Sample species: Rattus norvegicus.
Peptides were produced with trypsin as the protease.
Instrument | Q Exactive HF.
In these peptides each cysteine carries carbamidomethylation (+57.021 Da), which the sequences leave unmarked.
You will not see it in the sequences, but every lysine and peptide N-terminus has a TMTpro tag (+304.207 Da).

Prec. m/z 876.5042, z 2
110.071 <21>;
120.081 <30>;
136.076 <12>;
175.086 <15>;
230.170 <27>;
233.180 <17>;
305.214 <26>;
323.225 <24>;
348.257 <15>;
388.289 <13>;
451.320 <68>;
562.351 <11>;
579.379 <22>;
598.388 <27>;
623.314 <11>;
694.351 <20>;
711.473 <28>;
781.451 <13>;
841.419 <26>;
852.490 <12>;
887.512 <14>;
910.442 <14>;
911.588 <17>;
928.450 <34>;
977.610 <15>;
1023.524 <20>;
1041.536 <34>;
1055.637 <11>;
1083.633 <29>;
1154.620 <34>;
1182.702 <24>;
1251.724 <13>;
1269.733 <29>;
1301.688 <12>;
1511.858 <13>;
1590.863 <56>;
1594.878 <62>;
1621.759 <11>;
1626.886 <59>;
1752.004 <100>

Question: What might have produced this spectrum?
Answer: GTCAFSILFK (very strong)

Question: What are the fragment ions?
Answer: prec = 1752.00, y1 = 451.32, b6 = 928.45, b7 = 1041.54, b8 = 1154.62, imm. F = 120.08, y3 = 711.47, y2 = 598.39, cleaved tag = 305.21, b5 = 841.42, b4 = 694.35, b7-H2O = 1023.52, y5 = 911.59, b6-H2O = 910.44, b9 = 1301.69, b3 = 623.31

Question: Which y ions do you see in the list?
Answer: y1, y2, y3 and y5.

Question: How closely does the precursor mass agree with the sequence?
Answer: From the calculated m/z, 876.5041, an error of +0.1 ppm follows.

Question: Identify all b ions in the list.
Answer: b3, b4, b5, b6, b7, b8 and b9.

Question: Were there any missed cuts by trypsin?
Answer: None.